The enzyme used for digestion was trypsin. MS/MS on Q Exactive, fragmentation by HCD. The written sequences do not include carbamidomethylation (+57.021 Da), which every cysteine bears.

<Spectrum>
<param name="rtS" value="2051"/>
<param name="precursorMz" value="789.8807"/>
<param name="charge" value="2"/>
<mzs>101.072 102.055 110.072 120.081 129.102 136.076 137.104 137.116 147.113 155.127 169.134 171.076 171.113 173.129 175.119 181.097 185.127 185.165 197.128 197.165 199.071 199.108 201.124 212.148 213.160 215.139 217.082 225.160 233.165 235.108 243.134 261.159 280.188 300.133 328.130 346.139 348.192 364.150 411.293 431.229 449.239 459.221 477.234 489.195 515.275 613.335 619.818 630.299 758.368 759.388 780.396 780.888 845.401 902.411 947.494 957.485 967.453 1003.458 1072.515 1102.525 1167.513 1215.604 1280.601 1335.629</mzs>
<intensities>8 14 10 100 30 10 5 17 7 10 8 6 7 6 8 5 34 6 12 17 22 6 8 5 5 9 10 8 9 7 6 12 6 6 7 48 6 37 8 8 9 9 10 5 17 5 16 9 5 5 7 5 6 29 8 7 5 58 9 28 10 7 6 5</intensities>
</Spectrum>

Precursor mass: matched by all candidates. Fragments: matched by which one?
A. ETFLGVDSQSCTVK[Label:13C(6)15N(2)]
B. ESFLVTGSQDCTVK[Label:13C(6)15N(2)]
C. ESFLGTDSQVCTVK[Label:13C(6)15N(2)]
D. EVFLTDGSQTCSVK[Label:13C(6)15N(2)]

ESFLVTGSQDCTVK[Label:13C(6)15N(2)] (B). Matched b and y ions stand at 2 for A, 12 for B, 7 for C and 1 for D.

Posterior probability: 99%
Assigned peaks: y1 155.127, y4 515.275, y5 630.299, y6 758.368, y7 845.401, y8 902.411, y9 1003.458, y10 1102.525, y11 1215.604, b2 217.082, b3 364.150, b4 477.234, y1-H2O 137.116, b2-H2O 199.071, b3-H2O 346.139, b4-H2O 459.221, a1 102.055, a4 449.239, parent-H2O(2+) 780.888, int(VT-CO) 173.129, int(LV-CO) 185.165, int(VT) 201.124, int(LV) 213.160, int(FL-CO) 233.165, int(SF) 235.108, int(FL) 261.159, int(SFL) 348.192, Imm-Q 101.072, Imm-F 120.081